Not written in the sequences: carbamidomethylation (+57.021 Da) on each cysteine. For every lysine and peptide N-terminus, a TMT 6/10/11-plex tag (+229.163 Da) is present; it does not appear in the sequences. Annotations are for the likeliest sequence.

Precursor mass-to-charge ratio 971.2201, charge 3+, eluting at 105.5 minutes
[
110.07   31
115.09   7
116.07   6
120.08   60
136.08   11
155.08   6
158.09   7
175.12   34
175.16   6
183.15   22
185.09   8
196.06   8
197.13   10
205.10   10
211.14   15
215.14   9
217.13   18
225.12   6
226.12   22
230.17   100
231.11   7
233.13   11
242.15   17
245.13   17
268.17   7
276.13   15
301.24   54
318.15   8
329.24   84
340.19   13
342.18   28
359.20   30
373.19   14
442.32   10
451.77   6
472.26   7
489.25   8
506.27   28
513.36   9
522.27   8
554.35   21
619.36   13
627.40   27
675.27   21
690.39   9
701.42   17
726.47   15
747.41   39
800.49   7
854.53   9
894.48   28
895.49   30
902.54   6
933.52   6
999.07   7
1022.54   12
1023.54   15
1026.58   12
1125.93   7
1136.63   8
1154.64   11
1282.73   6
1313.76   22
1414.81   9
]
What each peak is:
mz,ion
230.17,tag ion
329.24,b1
120.08,immonium F
301.24,a1
175.12,y1
359.20,y6-NH3^2
342.18,internal NVQ
627.40,b4
1313.76,y12
726.47,b5
373.19,internal QPF
1026.58,b8
1154.64,b9
136.08,immonium Y
442.32,b2
513.36,b3
854.53,b6
1414.81,y13
522.27,y4
1136.63,b9-H2O
472.26,internal QPFV
158.09,y1-NH3
268.17,internal PGL
933.52,y8
Candidates:
- VIANVQGDQPFVTPGLLQALVSPYR | 0.99
Modifications: only the fixed ones
Monoisotopic mass: 2910.6170 Da
Mass error: +7.4 ppm
Share of listed intensity explained: 51%
Backbone bonds with an ion: 13 of 24
Protein: 3-deoxy-manno-octulosonate cytidylyltransferase (kdsB, Q31KU9)
Protein's organism: Synechococcus elongatus
Residues the ladder does not order: G7-D8, P10-V12, P14-L17, Q18-V21, S22-Y24
Probably co-isolated: VPQFVTLFGEYKQPLLDQHPYGAGNDPLEIQFGAIFPSR (5+, m/z 970.32): y4 506.27, b3 554.35, y5 619.36, y6 690.39, b4 701.42, y7 747.41, b5 800.49, y8 894.48, y9 1022.54

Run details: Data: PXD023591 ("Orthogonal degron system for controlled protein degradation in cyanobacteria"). Organism(s): Synechococcus elongatus PCC 7942 = FACHB-805. The sample: strain: PCC 7942; method: TMT labelling, nanoLC-MS/MS Q Exactive HF-X, HCD DDA; mixed conditions: uninduced, 2 h induced, 4 h induced degron system (3 replicates each). Enzyme used for proteolysis: trypsin.